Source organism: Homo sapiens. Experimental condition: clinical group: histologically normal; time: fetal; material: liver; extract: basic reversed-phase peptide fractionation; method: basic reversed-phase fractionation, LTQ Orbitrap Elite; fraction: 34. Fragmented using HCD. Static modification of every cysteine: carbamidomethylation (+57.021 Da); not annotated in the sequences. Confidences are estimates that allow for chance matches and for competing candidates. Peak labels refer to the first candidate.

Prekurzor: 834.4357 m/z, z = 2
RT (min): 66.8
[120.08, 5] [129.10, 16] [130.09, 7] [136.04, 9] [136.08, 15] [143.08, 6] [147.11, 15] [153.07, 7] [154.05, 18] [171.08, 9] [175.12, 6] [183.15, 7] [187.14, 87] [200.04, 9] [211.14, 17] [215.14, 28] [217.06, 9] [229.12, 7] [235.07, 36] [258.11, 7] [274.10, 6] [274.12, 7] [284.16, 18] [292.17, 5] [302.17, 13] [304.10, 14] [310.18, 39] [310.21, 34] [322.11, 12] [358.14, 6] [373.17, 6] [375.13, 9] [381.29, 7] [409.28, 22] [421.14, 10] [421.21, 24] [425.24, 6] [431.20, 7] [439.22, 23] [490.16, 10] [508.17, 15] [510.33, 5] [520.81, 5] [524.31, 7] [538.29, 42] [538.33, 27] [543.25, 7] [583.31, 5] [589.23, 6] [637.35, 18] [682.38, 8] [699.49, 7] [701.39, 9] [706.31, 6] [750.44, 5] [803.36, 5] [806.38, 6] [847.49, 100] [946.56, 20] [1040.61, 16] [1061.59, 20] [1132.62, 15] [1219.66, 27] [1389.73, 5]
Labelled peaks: 129.10 (y1-H2O), 130.09 (y1-NH3), 136.08 (imm. Y), 147.11 (y1), 183.15 (internal-PL-CO), 187.14 (a2), 211.14 (internal-PL), 215.14 (b2), 217.06 (internal-SM(+15.99)-H2O), 229.12 (internal-VE), 235.07 (internal-SM(+15.99)), 274.10 (internal-SAD), 284.16 (b3-H2O), 292.17 (y2-H2O), 302.17 (b3), 304.10 (internal-SM(+15.99)S-H2O), 310.18 (y2), 310.21 (internal-VPL), 322.11 (internal-SM(+15.99)S), 373.17 (internal-SADV), 409.28 (internal-VPLV), 421.14 (internal-M(+15.99)SAD), 421.21 (y3-H2O), 425.24 (internal-DVPL), 431.20 (b4-H2O), 439.22 (y3), 538.29 (y4), 538.33 (internal-PLVVE), 637.35 (y5), 701.39 (internal-PLVVEY), 750.44 (y6), 803.36 (b8-H2O), 847.49 (y7), 946.56 (y8), 1061.59 (y9), 1132.62 (y10), 1219.66 (y11), 1389.73 (y13-CH4SO)
Possible peptides:
* TLSM(+15.99)SADVPLVVEYK	0.99
Elemental formula: C74H122N16O25S; Calculated mass: 1666.8488 Da; Mass error: +4.8 ppm; Share of listed intensity explained: 79%; Source protein: Proliferating cell nuclear antigen (PCNA, P12004); Residues the ladder does not order: T1-L2